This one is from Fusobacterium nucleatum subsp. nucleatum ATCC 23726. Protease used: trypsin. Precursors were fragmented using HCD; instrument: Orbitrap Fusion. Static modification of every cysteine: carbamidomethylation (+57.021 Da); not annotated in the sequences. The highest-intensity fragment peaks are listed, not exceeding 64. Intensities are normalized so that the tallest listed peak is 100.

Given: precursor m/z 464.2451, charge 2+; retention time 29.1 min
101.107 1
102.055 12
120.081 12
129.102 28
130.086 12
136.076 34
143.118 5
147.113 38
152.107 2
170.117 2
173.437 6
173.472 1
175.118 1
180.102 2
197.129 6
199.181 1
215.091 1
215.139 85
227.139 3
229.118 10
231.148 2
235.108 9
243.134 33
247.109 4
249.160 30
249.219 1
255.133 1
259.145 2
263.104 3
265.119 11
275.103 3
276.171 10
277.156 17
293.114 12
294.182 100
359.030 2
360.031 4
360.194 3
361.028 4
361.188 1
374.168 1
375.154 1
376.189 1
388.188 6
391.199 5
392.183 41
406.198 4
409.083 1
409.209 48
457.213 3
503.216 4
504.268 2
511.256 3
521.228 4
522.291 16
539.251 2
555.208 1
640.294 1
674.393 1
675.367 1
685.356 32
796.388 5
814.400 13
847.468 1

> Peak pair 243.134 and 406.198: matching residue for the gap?
The spacing of 163.064 matches tyrosine (Y), whose residue mass is 163.063.

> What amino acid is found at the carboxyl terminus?
Lysine [K].

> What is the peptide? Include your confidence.
1) LEYIDFK	firm

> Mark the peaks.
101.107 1 immonium K
102.055 12 immonium E
120.081 12 immonium F
129.102 28 y1-18
130.086 12 y1-17
136.076 34 immonium Y
143.118 5 ?
147.113 38 y1
152.107 2 ?
170.117 2 ?
173.437 6 ?
173.472 1 ?
175.118 1 ?
180.102 2 ?
197.129 6 ?
199.181 1 ?
215.091 1 ?
215.139 85 a2
227.139 3 ?
229.118 10 int. ID
231.148 2 ?
235.108 9 int. DF-28
243.134 33 b2
247.109 4 ?
249.160 30 ?
249.219 1 ?
255.133 1 ?
259.145 2 ?
263.104 3 int. DF
265.119 11 int. EY-28
275.103 3 int. EY-18
276.171 10 y2-18
277.156 17 y2-17
293.114 12 int. EY
294.182 100 y2
359.030 2 ?
360.031 4 ?
360.194 3 ?
361.028 4 ?
361.188 1 ?
374.168 1 ?
375.154 1 ?
376.189 1 int. IDF
388.188 6 b3-18
391.199 5 y3-18
392.183 41 y3-17
406.198 4 b3
409.083 1 ?
409.209 48 y3
457.213 3 ?
503.216 4 ?
504.268 2 ?
511.256 3 ?
521.228 4 int. EYID
522.291 16 y4
539.251 2 int. YIDF
555.208 1 ?
640.294 1 ?
674.393 1 ?
675.367 1 ?
685.356 32 y5
796.388 5 y6-18
814.400 13 y6
847.468 1 ?